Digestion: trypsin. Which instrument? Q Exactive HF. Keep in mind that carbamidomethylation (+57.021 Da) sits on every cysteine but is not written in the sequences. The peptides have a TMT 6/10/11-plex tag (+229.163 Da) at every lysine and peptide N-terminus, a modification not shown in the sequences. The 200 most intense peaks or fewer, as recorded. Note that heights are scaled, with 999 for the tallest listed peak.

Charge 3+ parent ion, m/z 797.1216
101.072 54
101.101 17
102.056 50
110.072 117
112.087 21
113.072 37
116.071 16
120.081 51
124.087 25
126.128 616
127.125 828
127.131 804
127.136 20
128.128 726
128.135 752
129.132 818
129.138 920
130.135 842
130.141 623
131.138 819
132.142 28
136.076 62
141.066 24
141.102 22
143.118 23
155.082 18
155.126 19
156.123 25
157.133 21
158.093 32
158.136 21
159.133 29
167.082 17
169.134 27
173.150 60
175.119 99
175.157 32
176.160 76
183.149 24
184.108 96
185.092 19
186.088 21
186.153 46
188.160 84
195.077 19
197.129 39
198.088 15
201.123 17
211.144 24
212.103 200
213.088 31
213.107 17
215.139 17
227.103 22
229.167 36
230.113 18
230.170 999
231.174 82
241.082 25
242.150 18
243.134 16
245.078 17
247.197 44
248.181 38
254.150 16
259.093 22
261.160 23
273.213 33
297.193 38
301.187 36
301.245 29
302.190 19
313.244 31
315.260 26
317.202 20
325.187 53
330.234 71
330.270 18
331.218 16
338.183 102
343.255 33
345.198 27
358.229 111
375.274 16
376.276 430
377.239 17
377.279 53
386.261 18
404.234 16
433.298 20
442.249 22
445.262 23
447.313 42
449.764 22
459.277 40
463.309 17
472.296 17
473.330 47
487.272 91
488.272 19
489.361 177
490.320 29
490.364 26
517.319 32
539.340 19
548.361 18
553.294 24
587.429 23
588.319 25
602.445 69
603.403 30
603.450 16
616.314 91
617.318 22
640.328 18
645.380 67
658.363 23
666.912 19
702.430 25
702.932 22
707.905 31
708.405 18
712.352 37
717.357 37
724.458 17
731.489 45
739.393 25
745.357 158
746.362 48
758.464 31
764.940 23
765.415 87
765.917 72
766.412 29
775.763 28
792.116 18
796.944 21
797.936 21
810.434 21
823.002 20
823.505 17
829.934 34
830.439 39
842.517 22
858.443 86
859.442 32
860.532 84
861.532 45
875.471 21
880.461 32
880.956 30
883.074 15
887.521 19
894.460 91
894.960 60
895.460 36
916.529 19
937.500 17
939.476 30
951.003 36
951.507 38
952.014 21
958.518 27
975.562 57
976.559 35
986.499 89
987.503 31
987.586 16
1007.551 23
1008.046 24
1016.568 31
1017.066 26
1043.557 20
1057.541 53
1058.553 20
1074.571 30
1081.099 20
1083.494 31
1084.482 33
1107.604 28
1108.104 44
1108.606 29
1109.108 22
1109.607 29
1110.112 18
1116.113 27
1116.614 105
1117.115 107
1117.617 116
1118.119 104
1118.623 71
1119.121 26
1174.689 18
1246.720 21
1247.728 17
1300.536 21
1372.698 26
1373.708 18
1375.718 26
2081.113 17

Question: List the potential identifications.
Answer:
  QEEELQAKDEELLK (confidence 99%)

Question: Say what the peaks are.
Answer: 230.170 = whole tag, 129.138 = reporter, 130.135 = reporter, 127.125 = reporter, 131.138 = reporter, 129.132 = reporter, 127.131 = reporter, 128.135 = reporter, 128.128 = reporter, 130.141 = reporter, 126.128 = reporter, 376.276 = y1, 489.361 = y2, 745.357 = b4, 358.229 = b1, 894.460 = b11²⁺, 616.314 = b3, 487.272 = b2, 986.499 = b6, 765.415 = b9²⁺, 858.443 = b5, 860.532 = y5, 231.174 = whole tag 13C, 765.917 = b9²⁺ 13C, 330.234 = a1, 602.445 = y3, 894.960 = b11²⁺ 13C, 975.562 = y6, 101.072 = imm. Q, 1057.541 = b7, 377.279 = y1 13C, 102.056 = imm. E, 746.362 = b4 13C, 731.489 = y4, 861.532 = y5 13C, 459.277 = a2, 830.439 = b10²⁺ 13C, 951.507 = b12²⁺ 13C, 951.003 = b12²⁺, 895.460 = b11²⁺ 13C2, 976.559 = y6 13C, 829.934 = b10²⁺, 859.442 = b5 13C, 1016.568 = y13²⁺, 707.905 = b8²⁺, 987.503 = b6 13C, 766.412 = b9²⁺ 13C2, 132.142 = reporter 13C, 490.364 = y2 13C, 1017.066 = y13²⁺ 13C, 588.319 = a3, 702.430 = y8²⁺, 1008.046 = b13²⁺ 13C, 1007.551 = b13²⁺, 842.517 = y5-H2O, 617.318 = b3 13C, 702.932 = y8²⁺ 13C, 952.014 = b12²⁺ 13C2, 127.136 = reporter, 823.002 = y10²⁺, 1058.553 = b7 13C, 887.521 = y11²⁺, 666.912 = y7²⁺, 488.272 = b2 13C, 708.405 = b8²⁺ 13C, 823.505 = y10²⁺ 13C, 603.450 = y3 13C

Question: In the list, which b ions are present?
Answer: b1, b2, b3, b4, b5, b6, b7, b8, b9, b10, b11, b12 and b13.